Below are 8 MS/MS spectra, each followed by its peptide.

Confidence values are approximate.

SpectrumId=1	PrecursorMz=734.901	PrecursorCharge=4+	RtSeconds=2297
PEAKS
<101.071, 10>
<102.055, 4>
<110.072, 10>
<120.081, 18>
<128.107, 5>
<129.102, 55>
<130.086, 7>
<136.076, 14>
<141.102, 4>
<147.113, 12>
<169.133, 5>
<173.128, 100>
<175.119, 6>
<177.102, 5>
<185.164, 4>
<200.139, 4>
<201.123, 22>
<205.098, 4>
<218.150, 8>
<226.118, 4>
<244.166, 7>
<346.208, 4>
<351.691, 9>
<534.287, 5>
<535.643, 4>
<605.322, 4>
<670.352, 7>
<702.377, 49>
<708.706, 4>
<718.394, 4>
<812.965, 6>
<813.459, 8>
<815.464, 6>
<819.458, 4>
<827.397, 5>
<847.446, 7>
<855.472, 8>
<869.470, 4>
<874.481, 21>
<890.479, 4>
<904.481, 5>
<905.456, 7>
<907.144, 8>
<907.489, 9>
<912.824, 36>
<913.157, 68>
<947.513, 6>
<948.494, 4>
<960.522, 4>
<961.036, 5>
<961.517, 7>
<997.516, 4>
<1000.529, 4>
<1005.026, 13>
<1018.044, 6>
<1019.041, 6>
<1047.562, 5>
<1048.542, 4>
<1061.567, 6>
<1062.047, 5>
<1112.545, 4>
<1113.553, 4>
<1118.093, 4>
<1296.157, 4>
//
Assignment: TVDGPSGKLWRDGRGALQNIIPASTGAAK
Reliability: 90%
Other candidates: n/a
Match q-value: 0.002
Precursor neutral mass: 2935.575 Da
Peak identities: 101.07 = immonium Q, 129.10 = y1-H2O, 130.09 = y1-NH3, 147.11 = y1, 173.13 = a2, 200.14 = y2-H2O, 201.12 = b2, 218.15 = y2, 346.21 = y4, 351.69 = y8 2+, 534.29 = y6, 605.32 = y7, 670.35 = b19 3+, 702.38 = y8, 812.97 = y17 2+, 815.46 = y9, 855.47 = b9, 874.48 = y26 3+, 907.14 = b27 3+, 912.82 = y27 3+, 913.16 = y27 3+ isotope, 1005.03 = b19 2+, 1061.57 = b20 2+, 1118.09 = b21 2+

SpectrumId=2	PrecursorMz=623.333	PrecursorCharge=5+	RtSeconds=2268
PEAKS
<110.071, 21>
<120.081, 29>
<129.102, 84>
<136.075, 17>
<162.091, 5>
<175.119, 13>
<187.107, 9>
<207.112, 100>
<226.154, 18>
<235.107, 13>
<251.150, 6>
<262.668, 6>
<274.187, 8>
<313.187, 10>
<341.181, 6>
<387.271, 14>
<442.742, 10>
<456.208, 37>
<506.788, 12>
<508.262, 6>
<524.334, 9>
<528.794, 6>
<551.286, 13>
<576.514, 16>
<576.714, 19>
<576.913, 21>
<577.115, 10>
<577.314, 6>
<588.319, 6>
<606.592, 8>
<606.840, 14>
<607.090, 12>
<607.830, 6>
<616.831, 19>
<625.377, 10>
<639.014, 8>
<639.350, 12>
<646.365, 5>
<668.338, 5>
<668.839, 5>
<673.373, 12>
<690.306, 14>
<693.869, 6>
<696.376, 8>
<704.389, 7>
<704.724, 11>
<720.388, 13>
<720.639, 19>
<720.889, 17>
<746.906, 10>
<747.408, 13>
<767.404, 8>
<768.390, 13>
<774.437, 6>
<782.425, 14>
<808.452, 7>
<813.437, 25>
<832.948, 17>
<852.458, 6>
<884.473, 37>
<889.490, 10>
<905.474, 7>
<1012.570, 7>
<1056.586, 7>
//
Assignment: SFPKDDPSKPVHLTAFLGYKAGMTHIVR
Reliability: 99%
Other candidates: n/a
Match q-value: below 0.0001
Precursor neutral mass: 3111.629 Da
Peak identities: 110.07 = immonium H, 120.08 = immonium F, 136.08 = immonium Y, 175.12 = y1, 207.11 = a2, 226.15 = internal PK, 235.11 = b2, 251.15 = internal HL, 262.67 = y4 2+, 274.19 = y2, 313.19 = internal PSK, 341.18 = internal PKD, 387.27 = y3, 442.74 = y8 2+, 456.21 = internal PKDD, 506.79 = y9 2+, 524.33 = y4, 576.51 = y26 5+, 576.71 = y26 5+ isotope, 576.91 = y26 5+ 2nd isotope, 577.12 = y26 5+ 3rd isotope, 588.32 = y10 2+, 607.83 = y11-H2O 2+, 616.83 = y11 2+, 625.38 = y5, 639.01 = y17 3+, 639.35 = y17 3+ isotope, 646.37 = internal PSKPVH, 668.34 = b12 2+, 668.84 = b12 2+ isotope, 673.37 = y12 2+, 690.31 = b6, 704.39 = y19 3+, 704.72 = y19 3+ isotope, 746.91 = y13 2+, 747.41 = y13 2+ isotope, 767.40 = b21 3+, 782.43 = y14 2+, 808.45 = y22 3+, 813.44 = y7, 832.95 = y15 2+, 884.47 = y8, 889.49 = y16 2+, 1012.57 = y9

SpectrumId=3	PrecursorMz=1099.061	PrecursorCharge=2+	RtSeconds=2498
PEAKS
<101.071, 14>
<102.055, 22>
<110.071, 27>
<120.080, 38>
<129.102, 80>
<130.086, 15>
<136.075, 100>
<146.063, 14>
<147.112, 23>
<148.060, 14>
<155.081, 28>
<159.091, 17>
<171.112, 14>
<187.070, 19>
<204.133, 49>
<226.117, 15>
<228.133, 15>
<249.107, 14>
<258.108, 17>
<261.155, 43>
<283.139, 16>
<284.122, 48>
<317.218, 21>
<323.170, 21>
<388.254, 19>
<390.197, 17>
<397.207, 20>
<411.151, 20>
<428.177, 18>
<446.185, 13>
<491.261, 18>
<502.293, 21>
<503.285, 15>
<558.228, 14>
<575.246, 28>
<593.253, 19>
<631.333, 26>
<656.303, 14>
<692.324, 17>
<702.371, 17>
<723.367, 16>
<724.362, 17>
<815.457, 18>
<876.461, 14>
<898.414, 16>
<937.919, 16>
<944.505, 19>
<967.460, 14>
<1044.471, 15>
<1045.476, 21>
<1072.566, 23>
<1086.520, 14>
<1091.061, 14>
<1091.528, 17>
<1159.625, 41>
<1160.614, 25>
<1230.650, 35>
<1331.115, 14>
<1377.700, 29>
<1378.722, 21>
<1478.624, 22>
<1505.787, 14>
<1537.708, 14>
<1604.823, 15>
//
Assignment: STGEAFVQFASKEIAENALGK
Reliability: 99%
Other candidates: n/a
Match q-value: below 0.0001
Precursor neutral mass: 2196.107 Da
Peak identities: 101.07 = immonium Q, 102.06 = immonium E, 120.08 = immonium F, 129.10 = y1-H2O, 130.09 = y1-NH3, 147.11 = y1, 204.13 = y2, 258.11 = internal GEA, 317.22 = y3, 388.25 = y4, 428.18 = b5-H2O, 446.19 = b5, 502.29 = y5, 575.25 = b6-H2O, 593.25 = b6, 631.33 = y6, 692.32 = b7, 702.37 = y7, 815.46 = y8, 876.46 = y16 2+, 944.51 = y9, 967.46 = b9, 1159.63 = y11, 1230.65 = y12, 1505.79 = y14, 1604.82 = y15

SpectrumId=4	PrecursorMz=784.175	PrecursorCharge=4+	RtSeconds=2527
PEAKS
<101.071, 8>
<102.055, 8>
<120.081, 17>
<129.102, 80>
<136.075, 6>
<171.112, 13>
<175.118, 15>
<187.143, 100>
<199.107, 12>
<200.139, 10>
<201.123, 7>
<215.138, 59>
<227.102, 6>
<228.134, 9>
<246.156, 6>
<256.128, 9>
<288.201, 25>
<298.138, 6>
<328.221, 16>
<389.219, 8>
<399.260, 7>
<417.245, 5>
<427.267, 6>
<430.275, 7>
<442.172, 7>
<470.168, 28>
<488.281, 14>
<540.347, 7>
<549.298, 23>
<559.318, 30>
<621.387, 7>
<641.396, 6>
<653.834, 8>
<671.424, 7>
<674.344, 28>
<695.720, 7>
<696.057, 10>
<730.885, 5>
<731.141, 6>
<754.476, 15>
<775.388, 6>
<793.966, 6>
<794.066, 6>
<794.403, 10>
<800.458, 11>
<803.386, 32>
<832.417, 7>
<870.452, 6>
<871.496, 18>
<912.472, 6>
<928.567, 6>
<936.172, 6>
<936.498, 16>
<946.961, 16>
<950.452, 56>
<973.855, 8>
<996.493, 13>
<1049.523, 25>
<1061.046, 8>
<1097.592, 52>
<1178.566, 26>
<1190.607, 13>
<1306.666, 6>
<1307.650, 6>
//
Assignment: TLLAKNLPYKVTQDELKEVFEDAAEIR
Reliability: 99%
Other candidates: n/a
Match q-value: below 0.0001
Precursor neutral mass: 3132.671 Da
Peak identities: 101.07 = immonium Q, 102.06 = immonium E, 120.08 = immonium F, 136.08 = immonium Y, 175.12 = y1, 187.14 = a2, 200.14 = internal AK, 201.12 = internal VT, 215.14 = b2, 228.13 = internal NL, 288.20 = y2, 328.22 = b3, 389.22 = internal PYK, 399.26 = b4, 417.25 = y3, 427.27 = internal LAKN, 488.28 = y4, 559.32 = y5, 621.39 = b11 2+, 641.40 = b6, 653.83 = y11 2+, 674.34 = y6, 695.72 = b18 3+, 696.06 = b18 3+ isotope, 754.48 = b7, 794.07 = y20 3+, 794.40 = y20 3+ isotope, 803.39 = y7, 832.42 = y14 2+, 912.47 = y23 3+, 946.96 = y16 2+, 950.45 = y8, 973.86 = y25 3+, 996.49 = y17 2+, 1049.52 = y9, 1178.57 = y10, 1190.61 = y20 2+, 1306.67 = y11

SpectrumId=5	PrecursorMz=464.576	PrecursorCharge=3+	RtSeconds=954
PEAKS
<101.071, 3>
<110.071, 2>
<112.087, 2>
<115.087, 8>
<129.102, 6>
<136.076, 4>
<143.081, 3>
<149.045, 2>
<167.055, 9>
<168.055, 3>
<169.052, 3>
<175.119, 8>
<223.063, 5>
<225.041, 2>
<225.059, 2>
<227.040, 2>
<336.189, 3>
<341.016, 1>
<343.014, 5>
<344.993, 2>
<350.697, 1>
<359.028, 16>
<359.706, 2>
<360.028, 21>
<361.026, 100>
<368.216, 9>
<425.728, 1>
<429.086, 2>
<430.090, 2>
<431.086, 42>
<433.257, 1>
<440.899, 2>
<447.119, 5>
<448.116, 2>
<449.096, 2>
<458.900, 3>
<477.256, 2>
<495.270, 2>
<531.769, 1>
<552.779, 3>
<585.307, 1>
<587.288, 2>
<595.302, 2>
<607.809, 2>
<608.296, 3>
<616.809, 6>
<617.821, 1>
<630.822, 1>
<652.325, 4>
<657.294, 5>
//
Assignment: AAQDRDQIYRR
Reliability: 90%
Other candidates: n/a
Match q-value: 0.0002
Precursor neutral mass: 1390.706 Da
Peak identities: 101.07 = immonium Q, 112.09 = immonium R-NH3, 115.09 = a2, 136.08 = immonium Y, 143.08 = b2, 175.12 = y1, 359.71 = y5-NH3 2+, 368.22 = y5 2+, 425.73 = y6 2+, 440.90 = y10 3+, 458.90 = p-NH3 3+, 477.26 = y3-NH3, 495.27 = y7-NH3 2+, 552.78 = y8-NH3 2+, 616.81 = y9-NH3 2+, 652.33 = y10-NH3 2+, 657.29 = b6

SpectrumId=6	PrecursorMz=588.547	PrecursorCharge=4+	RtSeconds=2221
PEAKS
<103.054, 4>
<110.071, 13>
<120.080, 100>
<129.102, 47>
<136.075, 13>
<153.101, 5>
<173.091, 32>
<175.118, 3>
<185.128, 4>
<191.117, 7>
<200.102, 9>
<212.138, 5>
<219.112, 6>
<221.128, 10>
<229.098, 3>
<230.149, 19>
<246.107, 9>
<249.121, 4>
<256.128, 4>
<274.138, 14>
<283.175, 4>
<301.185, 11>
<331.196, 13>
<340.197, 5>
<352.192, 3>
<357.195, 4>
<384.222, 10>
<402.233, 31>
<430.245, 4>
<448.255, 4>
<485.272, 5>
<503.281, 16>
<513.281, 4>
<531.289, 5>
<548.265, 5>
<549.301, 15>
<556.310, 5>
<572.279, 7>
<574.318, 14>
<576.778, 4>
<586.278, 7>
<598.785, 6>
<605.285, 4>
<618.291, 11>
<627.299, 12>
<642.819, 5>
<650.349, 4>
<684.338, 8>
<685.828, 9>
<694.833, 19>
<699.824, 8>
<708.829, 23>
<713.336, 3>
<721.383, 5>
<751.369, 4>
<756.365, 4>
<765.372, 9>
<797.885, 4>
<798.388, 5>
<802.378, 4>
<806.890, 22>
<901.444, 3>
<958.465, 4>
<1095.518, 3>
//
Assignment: SGTPMKEAVGHTGYLTFATKTPG
Reliability: 99%
Other candidates: n/a
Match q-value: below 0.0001
Precursor neutral mass: 2350.159 Da
Peak identities: 110.07 = immonium H, 120.08 = immonium F, 136.08 = immonium Y, 173.09 = y2, 191.12 = internal FA-CO, 212.14 = internal TK-H2O, 219.11 = internal FA, 221.13 = internal TF-CO, 229.10 = internal PM, 230.15 = internal TK, 246.11 = b3, 249.12 = internal TF, 256.13 = y3-H2O, 274.14 = y3, 283.18 = internal ATK-H2O, 301.19 = internal ATK, 331.20 = internal TKT, 352.19 = y7-H2O 2+, 357.20 = internal PMK, 384.22 = y4-H2O, 402.23 = y4, 448.26 = internal FATK, 485.27 = y5-H2O, 503.28 = y5, 548.27 = b11 2+, 556.31 = y6-H2O, 574.32 = y6, 598.79 = b12 2+, 618.29 = b13-H2O 2+, 627.30 = b13 2+, 699.82 = b14-H2O 2+, 708.83 = b14 2+, 721.38 = y7, 756.37 = b15-H2O 2+, 765.37 = b15 2+, 802.38 = b8, 806.89 = b16-H2O 2+, 901.44 = b9, 958.47 = b10, 1095.52 = b11

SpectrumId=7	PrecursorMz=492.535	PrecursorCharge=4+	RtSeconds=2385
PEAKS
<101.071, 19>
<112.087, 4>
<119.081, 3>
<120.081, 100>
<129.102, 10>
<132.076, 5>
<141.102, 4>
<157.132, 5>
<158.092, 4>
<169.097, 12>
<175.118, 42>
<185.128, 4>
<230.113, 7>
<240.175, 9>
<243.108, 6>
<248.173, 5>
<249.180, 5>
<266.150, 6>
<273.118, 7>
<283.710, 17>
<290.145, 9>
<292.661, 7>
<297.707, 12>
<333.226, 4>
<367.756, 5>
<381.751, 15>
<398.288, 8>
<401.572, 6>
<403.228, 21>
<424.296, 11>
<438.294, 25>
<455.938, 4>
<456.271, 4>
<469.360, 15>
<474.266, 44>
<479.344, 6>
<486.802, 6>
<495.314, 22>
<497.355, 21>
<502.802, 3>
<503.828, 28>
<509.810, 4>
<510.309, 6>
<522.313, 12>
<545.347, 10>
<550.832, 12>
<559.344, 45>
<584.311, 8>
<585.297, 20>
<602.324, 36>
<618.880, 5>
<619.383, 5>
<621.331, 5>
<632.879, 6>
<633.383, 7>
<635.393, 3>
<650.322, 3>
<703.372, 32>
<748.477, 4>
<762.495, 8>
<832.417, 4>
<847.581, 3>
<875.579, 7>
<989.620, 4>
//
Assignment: RLKVPPAINQFTQALDR
Reliability: 99%
Other candidates: n/a
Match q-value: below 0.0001
Precursor neutral mass: 1966.111 Da
Peak identities: 101.07 = immonium Q, 112.09 = immonium R-NH3, 120.08 = immonium F, 141.10 = internal PA-CO, 157.13 = internal AI-CO, 158.09 = y1-NH3, 169.10 = internal PA, 175.12 = y1, 185.13 = internal AI, 230.11 = internal TQ, 240.18 = b4-H2O 2+, 243.11 = internal NQ, 249.18 = b4 2+, 266.15 = internal PPA, 273.12 = y2-NH3, 290.15 = y2, 292.66 = y5-H2O 2+, 297.71 = b5 2+, 381.75 = b7 2+, 398.29 = b3, 403.23 = y3, 438.29 = b8 2+, 455.94 = b12 3+, 456.27 = b12 3+ isotope, 469.36 = a4, 474.27 = y4, 479.34 = b4-H2O, 486.80 = b9-NH3 2+, 495.31 = b9 2+, 497.36 = b4, 550.83 = b10-NH3 2+, 559.34 = b10 2+, 584.31 = y5-H2O, 585.30 = y5-NH3, 602.32 = y5, 621.33 = internal PPAINQ, 632.88 = b11 2+, 633.38 = b11 2+ isotope, 703.37 = y6, 762.50 = b7, 847.58 = a8, 875.58 = b8, 989.62 = b9

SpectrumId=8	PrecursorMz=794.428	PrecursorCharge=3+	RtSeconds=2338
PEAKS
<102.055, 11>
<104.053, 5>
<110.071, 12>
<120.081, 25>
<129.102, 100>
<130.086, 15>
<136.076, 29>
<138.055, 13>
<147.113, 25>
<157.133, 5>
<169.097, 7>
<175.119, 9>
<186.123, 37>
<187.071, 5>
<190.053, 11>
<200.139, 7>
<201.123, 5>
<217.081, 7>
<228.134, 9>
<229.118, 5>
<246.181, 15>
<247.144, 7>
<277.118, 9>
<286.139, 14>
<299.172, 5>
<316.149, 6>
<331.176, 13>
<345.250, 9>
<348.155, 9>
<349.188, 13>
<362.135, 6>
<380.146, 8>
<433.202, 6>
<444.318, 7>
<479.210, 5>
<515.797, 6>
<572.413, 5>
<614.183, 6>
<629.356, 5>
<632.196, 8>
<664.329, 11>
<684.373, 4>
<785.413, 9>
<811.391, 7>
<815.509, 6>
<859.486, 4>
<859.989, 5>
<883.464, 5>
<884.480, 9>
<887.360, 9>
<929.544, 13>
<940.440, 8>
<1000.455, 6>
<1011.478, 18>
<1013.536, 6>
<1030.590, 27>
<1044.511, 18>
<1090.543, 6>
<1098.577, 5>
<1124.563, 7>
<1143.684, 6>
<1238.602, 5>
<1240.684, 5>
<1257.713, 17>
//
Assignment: GKYSEVFEAINITNNEKVVVK
Reliability: 99%
Other candidates: n/a
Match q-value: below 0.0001
Precursor neutral mass: 2380.262 Da
Peak identities: 102.06 = immonium E, 120.08 = immonium F, 129.10 = y1-H2O, 130.09 = y1-NH3, 136.08 = immonium Y, 147.11 = y1, 169.10 = b2-NH3, 186.12 = b2, 200.14 = internal IN-CO, 201.12 = internal EV-CO, 217.08 = internal SE, 228.13 = internal IN, 229.12 = internal EV, 246.18 = y2, 247.14 = internal VF, 277.12 = internal FE, 299.17 = internal AIN, 316.15 = internal SEV, 331.18 = b3-H2O, 345.25 = y3, 348.16 = internal FEA, 349.19 = b3, 362.14 = internal YSE-H2O, 380.15 = internal YSE, 444.32 = y4, 479.21 = internal YSEV, 515.80 = y9 2+, 572.41 = y5, 629.36 = y11 2+, 664.33 = b6, 811.39 = b7, 859.49 = y15 2+, 859.99 = y15 2+ isotope, 929.54 = y8, 940.44 = b8, 1011.48 = b9, 1030.59 = y9, 1098.58 = y19 2+, 1124.56 = b10, 1143.68 = y10, 1238.60 = b11, 1240.68 = y11-NH3, 1257.71 = y11

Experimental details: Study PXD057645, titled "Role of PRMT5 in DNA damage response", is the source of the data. Sample origin: Homo sapiens. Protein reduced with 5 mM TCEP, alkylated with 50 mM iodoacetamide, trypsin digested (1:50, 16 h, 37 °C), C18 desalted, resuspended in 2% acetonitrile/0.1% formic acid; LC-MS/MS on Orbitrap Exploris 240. Digestion enzyme: trypsin. Instrument: Orbitrap Exploris 240; fragmentation: HCD.